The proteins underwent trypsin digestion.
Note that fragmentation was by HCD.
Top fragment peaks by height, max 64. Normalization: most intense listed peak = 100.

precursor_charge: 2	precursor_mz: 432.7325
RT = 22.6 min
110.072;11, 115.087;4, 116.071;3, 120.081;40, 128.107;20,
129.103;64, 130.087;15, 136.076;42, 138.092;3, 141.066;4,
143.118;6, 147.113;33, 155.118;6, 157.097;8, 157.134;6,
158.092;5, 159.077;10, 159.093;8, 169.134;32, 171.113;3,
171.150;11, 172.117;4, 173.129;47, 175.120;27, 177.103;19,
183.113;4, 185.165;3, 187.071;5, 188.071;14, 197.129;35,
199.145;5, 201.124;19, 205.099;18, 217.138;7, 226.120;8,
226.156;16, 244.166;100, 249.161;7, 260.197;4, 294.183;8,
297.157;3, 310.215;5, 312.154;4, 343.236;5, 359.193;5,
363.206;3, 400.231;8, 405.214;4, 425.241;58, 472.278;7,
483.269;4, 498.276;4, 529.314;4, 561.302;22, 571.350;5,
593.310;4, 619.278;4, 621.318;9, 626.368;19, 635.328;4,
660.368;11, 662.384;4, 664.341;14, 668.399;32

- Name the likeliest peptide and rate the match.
  GFVGVTER
Match probability: 0.95

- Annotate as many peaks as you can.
  175.120  y1
405.214  y3
660.368  y6
205.099  b2
561.302  b6
158.092  y1-NH3
177.103  a2
120.081  Imm-F

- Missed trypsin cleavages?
  None.

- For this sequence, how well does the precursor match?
  m/z (calc) = 432.7323; error = +0.4 ppm.

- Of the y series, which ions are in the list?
  y1, y3 and y6.